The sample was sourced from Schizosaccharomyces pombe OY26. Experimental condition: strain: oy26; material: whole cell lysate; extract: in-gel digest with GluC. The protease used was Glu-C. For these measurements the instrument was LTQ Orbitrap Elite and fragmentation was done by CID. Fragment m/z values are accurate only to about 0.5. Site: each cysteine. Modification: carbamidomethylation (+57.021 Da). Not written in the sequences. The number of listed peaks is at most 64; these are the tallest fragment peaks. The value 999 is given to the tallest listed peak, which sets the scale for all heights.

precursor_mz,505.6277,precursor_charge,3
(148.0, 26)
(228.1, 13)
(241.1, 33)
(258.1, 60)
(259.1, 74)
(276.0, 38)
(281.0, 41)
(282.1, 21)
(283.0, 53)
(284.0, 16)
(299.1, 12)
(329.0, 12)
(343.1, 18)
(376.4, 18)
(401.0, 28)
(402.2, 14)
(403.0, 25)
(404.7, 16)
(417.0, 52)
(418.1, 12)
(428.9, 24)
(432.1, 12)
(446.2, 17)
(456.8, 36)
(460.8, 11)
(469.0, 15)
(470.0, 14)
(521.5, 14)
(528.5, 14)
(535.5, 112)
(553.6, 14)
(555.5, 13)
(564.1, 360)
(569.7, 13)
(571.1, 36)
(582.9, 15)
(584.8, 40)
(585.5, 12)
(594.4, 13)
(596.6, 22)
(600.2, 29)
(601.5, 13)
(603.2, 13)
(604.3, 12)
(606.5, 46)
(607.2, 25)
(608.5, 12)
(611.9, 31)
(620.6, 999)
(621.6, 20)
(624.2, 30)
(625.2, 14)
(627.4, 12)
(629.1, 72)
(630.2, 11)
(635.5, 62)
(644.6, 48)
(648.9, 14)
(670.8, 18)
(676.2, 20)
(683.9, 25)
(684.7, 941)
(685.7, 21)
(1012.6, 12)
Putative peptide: VKPYLVRNVGIQE
Estimated confidence: 99%
Modified residues: none
Calculated mass: 1513.8617 Da
Explained intensity: 69%
Cleavages seen: 6 of 12
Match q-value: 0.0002
Source protein: Putative leucine--tRNA ligase, cytoplasmic (lrs1, Q10490)
Residues: 1046-1058
Taxon: Schizosaccharomyces pombe
Precursor neutral mass: 1513.861 Da
Residues the ladder does not order: V1-K2, P3-R7, N8-V9
Ions assigned:
(148.0, 26) y1
(228.1, 13) unassigned
(241.1, 33) unassigned
(258.1, 60) y2-18
(259.1, 74) y2-17
(276.0, 38) y2
(281.0, 41) unassigned
(282.1, 21) unassigned
(283.0, 53) unassigned
(284.0, 16) unassigned
(299.1, 12) unassigned
(329.0, 12) unassigned
(343.1, 18) unassigned
(376.4, 18) unassigned
(401.0, 28) unassigned
(402.2, 14) unassigned
(403.0, 25) unassigned
(404.7, 16) unassigned
(417.0, 52) unassigned
(418.1, 12) unassigned
(428.9, 24) b7(2+)
(432.1, 12) unassigned
(446.2, 17) unassigned
(456.8, 36) unassigned
(460.8, 11) unassigned
(469.0, 15) unassigned
(470.0, 14) unassigned
(521.5, 14) unassigned
(528.5, 14) unassigned
(535.5, 112) b9(2+)
(553.6, 14) unassigned
(555.5, 13) unassigned
(564.1, 360) b10(2+)
(569.7, 13) unassigned
(571.1, 36) unassigned
(582.9, 15) unassigned
(584.8, 40) unassigned
(585.5, 12) unassigned
(594.4, 13) unassigned
(596.6, 22) unassigned
(600.2, 29) unassigned
(601.5, 13) unassigned
(603.2, 13) unassigned
(604.3, 12) unassigned
(606.5, 46) unassigned
(607.2, 25) unassigned
(608.5, 12) unassigned
(611.9, 31) unassigned
(620.6, 999) b11(2+)
(621.6, 20) unassigned
(624.2, 30) unassigned
(625.2, 14) unassigned
(627.4, 12) unassigned
(629.1, 72) unassigned
(630.2, 11) unassigned
(635.5, 62) unassigned
(644.6, 48) y11(2+)
(648.9, 14) unassigned
(670.8, 18) unassigned
(676.2, 20) unassigned
(683.9, 25) unassigned
(684.7, 941) b12(2+)
(685.7, 21) unassigned
(1012.6, 12) unassigned